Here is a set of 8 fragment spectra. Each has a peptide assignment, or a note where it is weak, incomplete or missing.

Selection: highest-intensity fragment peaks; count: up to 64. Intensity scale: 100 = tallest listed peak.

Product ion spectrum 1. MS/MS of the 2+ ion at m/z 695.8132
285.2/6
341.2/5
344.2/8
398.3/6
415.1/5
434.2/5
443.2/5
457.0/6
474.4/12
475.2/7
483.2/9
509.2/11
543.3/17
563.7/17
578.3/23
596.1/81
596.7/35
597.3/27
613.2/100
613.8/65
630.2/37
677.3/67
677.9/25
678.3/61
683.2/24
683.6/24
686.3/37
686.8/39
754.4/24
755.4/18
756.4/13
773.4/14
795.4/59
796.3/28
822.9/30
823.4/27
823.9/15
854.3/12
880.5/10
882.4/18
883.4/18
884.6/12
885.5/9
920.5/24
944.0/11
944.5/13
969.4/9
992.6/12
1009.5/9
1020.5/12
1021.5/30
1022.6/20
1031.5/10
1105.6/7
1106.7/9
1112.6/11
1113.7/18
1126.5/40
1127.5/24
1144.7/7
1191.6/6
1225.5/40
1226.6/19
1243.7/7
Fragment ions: 509.2 y4, 795.4 y7, 1009.5 y9, 483.2 b4, 596.1 b5, 683.2 b6, 754.4 b7, 882.4 b8, 1126.5 b10, 1225.5 b11, 578.3 b5-H2O, 686.8 prec-H2O++, 796.3 y7 iso1, 1127.5 b10 iso1, 1226.6 b11 iso1
Assignment: AM(ox)YTLSAQDEVF (99%)
Mass error: -0.3 ppm
From protein: Small ribosomal subunit protein RACK1 (ASC1, P38011)
Order taken from the database: A1-Y3, D9-E10

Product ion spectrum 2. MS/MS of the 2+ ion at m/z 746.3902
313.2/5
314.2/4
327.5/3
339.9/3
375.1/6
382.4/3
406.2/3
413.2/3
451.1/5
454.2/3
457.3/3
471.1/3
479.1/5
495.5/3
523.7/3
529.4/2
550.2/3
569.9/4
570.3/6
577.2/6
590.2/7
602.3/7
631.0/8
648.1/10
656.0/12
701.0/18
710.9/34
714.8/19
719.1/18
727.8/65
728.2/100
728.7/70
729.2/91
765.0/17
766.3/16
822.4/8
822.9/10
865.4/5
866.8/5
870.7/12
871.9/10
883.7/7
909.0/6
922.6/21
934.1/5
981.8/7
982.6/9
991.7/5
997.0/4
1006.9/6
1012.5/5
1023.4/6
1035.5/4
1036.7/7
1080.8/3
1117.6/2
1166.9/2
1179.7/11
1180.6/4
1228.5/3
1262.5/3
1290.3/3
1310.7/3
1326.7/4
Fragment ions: 313.2 y2, 865.4 y7, 922.6 y8, 1035.5 y9, 457.3 b4, 570.3 b5, 1179.7 b11, 1326.7 b12, 1180.6 b11 iso1
Assignment: VDEILGPLNEVFF (65%)

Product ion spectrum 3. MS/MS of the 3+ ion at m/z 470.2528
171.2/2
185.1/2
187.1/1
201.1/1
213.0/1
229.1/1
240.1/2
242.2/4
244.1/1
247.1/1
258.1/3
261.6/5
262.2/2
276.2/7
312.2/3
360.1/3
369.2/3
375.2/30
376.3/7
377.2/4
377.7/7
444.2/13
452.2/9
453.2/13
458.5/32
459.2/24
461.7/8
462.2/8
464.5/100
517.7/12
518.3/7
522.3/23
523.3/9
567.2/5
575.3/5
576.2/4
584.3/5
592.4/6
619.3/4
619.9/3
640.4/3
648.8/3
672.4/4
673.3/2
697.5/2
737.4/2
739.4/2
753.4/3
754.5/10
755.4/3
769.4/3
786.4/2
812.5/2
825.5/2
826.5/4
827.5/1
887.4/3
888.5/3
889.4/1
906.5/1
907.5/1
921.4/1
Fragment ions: 276.2 y2, 375.2 y3, 522.3 y4, 737.4 y6, 369.2 y6++, 584.3 y10++, 242.2 b2, 672.4 b6, 786.4 b7, 887.4 b8, 258.1 y2-H2O, 444.2 b4 or b8++, 517.7 b9++ or y9-H2O++, 464.5 prec-H2O+++, 376.3 y3 iso1, 523.3 y4 iso1
Assignment: IKDSLDNTFVTR (99%)
Mass error: +0.6 ppm
From protein: Small ribosomal subunit protein eS4B (RPS4B, P0CX36)
Order taken from the database: I1-K2, D3-D6, T11-R12

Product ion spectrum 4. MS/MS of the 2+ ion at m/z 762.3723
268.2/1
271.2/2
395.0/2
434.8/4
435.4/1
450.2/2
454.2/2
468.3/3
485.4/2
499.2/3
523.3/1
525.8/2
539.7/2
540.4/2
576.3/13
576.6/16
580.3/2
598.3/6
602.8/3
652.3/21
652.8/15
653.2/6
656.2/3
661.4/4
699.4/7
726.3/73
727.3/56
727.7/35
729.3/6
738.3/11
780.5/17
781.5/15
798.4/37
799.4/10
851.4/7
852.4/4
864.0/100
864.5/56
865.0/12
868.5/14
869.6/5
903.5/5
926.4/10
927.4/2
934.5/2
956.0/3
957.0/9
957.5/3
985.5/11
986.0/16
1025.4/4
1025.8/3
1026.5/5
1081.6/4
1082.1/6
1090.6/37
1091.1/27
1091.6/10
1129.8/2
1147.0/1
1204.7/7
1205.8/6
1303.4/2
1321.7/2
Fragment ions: 395.0 y3, 726.3 y6, 926.4 y8, 1025.4 y9, 499.2 b5, 598.3 b6, 699.4 b7, 798.4 b8, 1129.8 b11, 580.3 b6-H2O, 780.5 b8-H2O, 799.4 b8 iso1, 927.4 y8 iso1
Assignment: VNDAVVTVPAYFND (70%)

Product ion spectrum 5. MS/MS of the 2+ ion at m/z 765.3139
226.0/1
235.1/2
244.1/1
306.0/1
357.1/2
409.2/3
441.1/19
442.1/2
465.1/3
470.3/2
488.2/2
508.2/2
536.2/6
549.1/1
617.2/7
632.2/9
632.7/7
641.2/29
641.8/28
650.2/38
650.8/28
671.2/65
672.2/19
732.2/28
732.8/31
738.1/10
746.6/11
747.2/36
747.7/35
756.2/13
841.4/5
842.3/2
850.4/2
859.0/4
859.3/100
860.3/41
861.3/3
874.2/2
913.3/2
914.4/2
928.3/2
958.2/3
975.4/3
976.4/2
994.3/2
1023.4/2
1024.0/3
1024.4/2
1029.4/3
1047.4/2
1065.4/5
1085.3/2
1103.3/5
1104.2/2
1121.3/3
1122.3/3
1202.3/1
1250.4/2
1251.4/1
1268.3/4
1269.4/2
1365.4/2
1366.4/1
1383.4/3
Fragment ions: 409.2 y3, 859.3 y7, 1065.4 y9, 650.2 y11++, 465.1 b4, 536.2 b5, 671.2 b6, 1121.3 b10, 1268.3 b11, 1383.4 b12, 841.4 y7-H2O, 641.2 y11-H2O++, 1103.3 b10-H2O, 1365.4 b12-H2O, 756.2 prec-H2O++, 672.2 b6 iso1, 860.3 y7 iso1, 1104.2 b10-H2O iso1, 1269.4 b11 iso1, 1366.4 b12-H2O iso1
Assignment: DDPHAC[+31.9898]YSTVFDK (40%)

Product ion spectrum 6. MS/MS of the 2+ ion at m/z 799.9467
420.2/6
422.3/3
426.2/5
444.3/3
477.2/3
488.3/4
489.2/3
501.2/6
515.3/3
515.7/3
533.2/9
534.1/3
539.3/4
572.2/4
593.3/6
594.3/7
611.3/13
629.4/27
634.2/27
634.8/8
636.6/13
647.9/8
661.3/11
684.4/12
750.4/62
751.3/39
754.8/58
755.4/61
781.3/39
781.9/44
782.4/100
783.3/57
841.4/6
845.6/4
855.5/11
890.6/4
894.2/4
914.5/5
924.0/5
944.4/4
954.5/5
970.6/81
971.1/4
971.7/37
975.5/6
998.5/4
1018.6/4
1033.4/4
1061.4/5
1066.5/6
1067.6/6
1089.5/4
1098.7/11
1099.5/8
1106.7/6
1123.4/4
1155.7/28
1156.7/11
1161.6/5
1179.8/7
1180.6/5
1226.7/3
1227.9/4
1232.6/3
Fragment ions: 420.2 y4, 533.2 y5, 970.6 y9, 1098.7 y10, 1155.7 y11, 1226.7 y12, 444.3 b5, 501.2 b6, 629.4 b7, 1066.5 b11, 1179.8 b12, 515.3 y5-H2O, 855.5 y8-H2O, 426.2 b5-H2O, 611.3 b7-H2O, 534.1 y5 iso1, 1099.5 y10 iso1, 1156.7 y11 iso1, 1180.6 b12 iso1
Assignment: LATSAGQPNLLLSASR (90%)
Mass error: +0.0 ppm
From protein: Small ribosomal subunit protein RACK1 (ASC1, P38011)
Order taken from the database: L1-S4, P8-L11, S13-R16

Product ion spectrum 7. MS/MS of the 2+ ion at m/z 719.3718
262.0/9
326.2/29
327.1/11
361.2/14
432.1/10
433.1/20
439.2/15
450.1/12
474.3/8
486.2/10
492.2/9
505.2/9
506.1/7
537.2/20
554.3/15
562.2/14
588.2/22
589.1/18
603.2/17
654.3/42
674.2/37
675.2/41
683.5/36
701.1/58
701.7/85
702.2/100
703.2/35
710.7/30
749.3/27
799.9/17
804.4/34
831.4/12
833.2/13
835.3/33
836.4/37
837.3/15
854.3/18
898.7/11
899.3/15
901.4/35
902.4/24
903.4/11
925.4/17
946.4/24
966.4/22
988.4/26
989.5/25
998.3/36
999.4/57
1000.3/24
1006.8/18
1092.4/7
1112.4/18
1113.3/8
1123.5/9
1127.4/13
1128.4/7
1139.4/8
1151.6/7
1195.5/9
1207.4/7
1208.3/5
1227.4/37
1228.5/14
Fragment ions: 492.2 y5, 804.4 y8, 901.4 y9, 988.4 y10, 1151.6 y11, 450.1 b4, 537.2 b5, 833.2 b8, 946.4 b9, 1207.4 b12, 432.1 b4-H2O, 433.1 b4-NH3, 902.4 y9 iso1, 1208.3 b12 iso1
Assignment: GQTYSPAQIGGFVL (75%)

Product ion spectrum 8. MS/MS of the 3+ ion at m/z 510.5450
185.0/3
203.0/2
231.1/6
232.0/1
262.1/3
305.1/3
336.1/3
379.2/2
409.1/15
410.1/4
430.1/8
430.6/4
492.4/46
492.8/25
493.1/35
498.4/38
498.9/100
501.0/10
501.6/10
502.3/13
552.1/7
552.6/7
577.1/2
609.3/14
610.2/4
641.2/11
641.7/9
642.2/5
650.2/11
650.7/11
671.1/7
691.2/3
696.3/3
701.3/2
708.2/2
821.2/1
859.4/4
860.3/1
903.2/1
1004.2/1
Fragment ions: 262.1 y2, 409.1 y3, 609.3 y5, 305.1 y5++, 696.3 y6, 859.4 y7, 430.1 y7++, 650.2 y11++, 231.1 b2, 671.1 b6, 336.1 b6++, 641.2 y11-H2O++, 552.1 b10-H2O++, 203.0 a2, 410.1 y3 iso1, 610.2 y5 iso1, 860.3 y7 iso1
Assignment: DDPHAC[+31.9898]YSTVFDK (35%)

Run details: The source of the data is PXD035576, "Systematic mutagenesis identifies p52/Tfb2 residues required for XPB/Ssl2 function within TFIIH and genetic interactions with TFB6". The sample analysed here came from Saccharomyces cerevisiae. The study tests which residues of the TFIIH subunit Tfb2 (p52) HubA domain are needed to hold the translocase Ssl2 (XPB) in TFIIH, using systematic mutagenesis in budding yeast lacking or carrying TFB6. The protein sample was treated with trypsin for digestion. MS used: Orbitrap Eclipse. Fragment m/z values are accurate only to about 0.5.